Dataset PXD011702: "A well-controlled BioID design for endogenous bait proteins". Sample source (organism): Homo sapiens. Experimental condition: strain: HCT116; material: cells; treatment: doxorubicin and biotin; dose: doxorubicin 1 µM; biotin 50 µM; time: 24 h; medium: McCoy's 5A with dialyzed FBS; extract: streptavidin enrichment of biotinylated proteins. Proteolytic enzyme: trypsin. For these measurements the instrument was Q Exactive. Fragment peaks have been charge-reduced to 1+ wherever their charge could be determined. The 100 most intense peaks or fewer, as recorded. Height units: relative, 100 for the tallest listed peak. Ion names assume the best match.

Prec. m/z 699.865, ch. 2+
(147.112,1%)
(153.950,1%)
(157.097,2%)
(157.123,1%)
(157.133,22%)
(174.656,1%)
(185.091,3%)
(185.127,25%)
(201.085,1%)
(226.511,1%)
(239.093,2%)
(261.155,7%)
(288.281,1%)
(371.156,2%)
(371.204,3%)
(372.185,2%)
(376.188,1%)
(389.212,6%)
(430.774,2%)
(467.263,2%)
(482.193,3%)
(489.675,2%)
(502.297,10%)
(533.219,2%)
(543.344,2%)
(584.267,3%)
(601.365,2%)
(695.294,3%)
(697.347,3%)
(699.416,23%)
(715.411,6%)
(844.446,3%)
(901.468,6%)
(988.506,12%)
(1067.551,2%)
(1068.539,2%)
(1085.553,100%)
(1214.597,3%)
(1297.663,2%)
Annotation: 147.11 is y1 +K | 261.16 is y2 +N | 389.21 is y3 +Q | 502.30 is y4 +I | 601.37 is y5 +V | 715.41 is y6 +N | 844.45 is y7 +E | 901.47 is y8 +G | 988.51 is y9 +S | 1085.55 is y10 +P | 1214.60 is y11 +E | 185.13 is b2 +AL | 371.20 is y3-H2O | 372.19 is y3-NH3 | 1067.55 is y10-H2O | 1068.54 is y10-NH3 | 157.13 is a2 | 157.10 is PS-CO internal | 185.09 is PS internal | 371.16 is EPSG internal | 584.27 is PSGENV internal
Sequences that fit: {"ALEPSGENVIQNK": 0.99}
Chemical formula: C59H99N17O22
Explained intensity: 81%
Cleavages seen: 11 of 12
Protein: Erlin-1 (ERLIN1, O75477)
Neutral mass: 1397.715 Da
Termini: one end was not made by the enzyme